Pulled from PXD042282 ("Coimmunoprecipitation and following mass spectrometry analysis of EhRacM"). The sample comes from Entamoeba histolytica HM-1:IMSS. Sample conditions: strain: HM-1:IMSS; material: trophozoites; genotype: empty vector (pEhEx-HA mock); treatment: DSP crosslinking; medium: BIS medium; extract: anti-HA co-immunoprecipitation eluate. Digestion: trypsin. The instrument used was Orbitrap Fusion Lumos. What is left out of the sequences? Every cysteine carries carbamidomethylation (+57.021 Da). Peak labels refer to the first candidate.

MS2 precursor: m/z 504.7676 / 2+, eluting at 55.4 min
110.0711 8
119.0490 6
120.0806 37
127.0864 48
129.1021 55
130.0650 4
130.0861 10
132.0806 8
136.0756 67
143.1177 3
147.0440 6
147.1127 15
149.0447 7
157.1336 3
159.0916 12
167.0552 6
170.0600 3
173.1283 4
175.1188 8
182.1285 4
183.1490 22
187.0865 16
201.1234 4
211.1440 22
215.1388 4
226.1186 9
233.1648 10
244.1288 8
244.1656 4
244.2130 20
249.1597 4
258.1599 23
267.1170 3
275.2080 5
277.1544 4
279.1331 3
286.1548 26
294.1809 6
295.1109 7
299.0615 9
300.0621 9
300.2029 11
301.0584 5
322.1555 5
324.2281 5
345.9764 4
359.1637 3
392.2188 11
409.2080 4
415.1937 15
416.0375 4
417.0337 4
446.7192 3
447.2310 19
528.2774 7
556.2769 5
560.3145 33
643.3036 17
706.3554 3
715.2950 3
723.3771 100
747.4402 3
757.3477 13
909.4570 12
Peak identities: 175.1188: y1, 447.2310: y4, 560.3145: y5, 723.3771: y6, 909.4570: y7, 286.1548: b2, 359.1637: y3-NH3, 706.3554: y6-NH3, 446.7192: y7-NH3++, 258.1599: a2, 136.0756: immonium Y, 159.0916: immonium W
Call: VWYLANSR
Estimated probability: 0.99
Elemental formula: C47H69N13O12
Monoisotopic mass: 1007.5189 Da
Precursor mass error: +1.8 ppm
Intensity explained: 38%
Neutral mass: 1007.521 Da
Residues whose order the peaks leave open: A5-S7